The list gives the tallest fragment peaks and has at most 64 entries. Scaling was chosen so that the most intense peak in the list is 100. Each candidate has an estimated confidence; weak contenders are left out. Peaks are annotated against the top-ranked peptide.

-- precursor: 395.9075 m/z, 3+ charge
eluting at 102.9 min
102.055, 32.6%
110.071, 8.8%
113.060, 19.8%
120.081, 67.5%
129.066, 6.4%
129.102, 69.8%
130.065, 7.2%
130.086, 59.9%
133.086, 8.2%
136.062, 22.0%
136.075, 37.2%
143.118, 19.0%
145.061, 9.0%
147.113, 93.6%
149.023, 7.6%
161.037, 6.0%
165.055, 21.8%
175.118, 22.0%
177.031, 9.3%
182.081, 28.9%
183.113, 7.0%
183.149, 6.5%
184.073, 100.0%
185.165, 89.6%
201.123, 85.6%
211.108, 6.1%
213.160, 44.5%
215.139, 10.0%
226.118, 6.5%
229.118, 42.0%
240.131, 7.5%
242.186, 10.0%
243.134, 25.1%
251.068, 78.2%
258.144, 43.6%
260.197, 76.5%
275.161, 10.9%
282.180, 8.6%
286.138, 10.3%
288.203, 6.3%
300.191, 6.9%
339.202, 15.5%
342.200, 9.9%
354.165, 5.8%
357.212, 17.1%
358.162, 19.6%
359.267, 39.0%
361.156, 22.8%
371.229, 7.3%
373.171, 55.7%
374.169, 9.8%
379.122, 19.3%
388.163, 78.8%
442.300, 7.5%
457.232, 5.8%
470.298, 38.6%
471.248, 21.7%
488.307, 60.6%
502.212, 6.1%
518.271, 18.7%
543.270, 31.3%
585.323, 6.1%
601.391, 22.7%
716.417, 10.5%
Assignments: 147.113 = y1 | 260.197 = y2 | 359.267 = y3 | 488.307 = y4 | 601.391 = y5 | 716.417 = y6 | 213.160 = b2 | 300.191 = b3 | 357.212 = b4 | 470.298 = b5 | 585.323 = b6 | 129.102 = y1-H2O | 130.086 = y1-NH3 | 242.186 = y2-H2O | 282.180 = b3-H2O | 339.202 = b4-H2O | 185.165 = a2 | 442.300 = a5 | 258.144 = internal SGL | 286.138 = internal GLD | 342.200 = internal LDI | 358.162 = internal DIE | 373.171 = internal SGLD | 457.232 = internal DIEV | 471.248 = internal LDIE | 102.055 = imm. E
Top candidate: LVSGLDIEVLK (confidence 0.99)
PTMs: none
Theoretical neutral mass: 1184.7016 Da
Error: -0.8 ppm
Explained intensity: 50%
Bond coverage: 9 of 10
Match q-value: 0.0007
From protein: Sedoheptulose-1,7-bisphosphatase, chloroplastic (D9Q98_005810, A0A9D4Z0Y1)
Position in protein: 340-350
Precursor neutral mass: 1184.701 Da
Residues whose order the peaks leave open: L1-V2

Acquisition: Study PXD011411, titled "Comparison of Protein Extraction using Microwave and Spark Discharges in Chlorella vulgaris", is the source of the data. Taxon: Chlorella vulgaris. Sample details: material: whole cells; treatment: spark discharge; extract: pellet; time: directly processed. Peptides were produced with trypsin as the protease. Mass spectrometer Q Exactive, fragmentation HCD.